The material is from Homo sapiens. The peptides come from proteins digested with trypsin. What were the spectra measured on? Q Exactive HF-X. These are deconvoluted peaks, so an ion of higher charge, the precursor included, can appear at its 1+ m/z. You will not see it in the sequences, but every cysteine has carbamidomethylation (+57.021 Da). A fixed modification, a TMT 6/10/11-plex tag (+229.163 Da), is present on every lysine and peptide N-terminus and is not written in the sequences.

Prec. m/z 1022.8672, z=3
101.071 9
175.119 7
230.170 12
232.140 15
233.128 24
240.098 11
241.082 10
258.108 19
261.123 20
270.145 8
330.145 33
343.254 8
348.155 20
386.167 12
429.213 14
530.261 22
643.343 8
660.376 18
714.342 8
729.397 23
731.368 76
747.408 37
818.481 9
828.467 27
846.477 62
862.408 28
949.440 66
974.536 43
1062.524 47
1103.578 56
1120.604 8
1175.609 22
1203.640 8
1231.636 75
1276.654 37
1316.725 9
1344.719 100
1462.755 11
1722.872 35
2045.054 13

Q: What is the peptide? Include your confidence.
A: LSTESVQEQLPYSVTLISMPATTEGR
How sure: 0.99

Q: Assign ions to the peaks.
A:
Q immonium 101.071
y1 175.119
tag ion 230.170
y2 232.140
int PY-CO 233.128
int QE-H2O 240.098
int QE 258.108
int PY 261.123
int PAT 270.145
int PYS-H2O 330.145
b1 343.254
int PYS 348.155
int QEQ 386.167
int ISMP 429.213
b4 660.376
y7-NH3 714.342
b5-H2O 729.397
y7 731.368
b5 747.408
a6 818.481
b6-H2O 828.467
b6 846.477
y8 862.408
y9 949.440
b7 974.536
y10 1062.524
b8 1103.578
y11 1175.609
a9 1203.640
b9 1231.636
y12 1276.654
a10 1316.725
b10 1344.719
y14 1462.755
y16 1722.872

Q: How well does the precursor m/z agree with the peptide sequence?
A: Theory gives m/z 1022.8671; the error is then +0.1 ppm.

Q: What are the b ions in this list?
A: b1, b4, b5, b6, b7, b8, b9 and b10.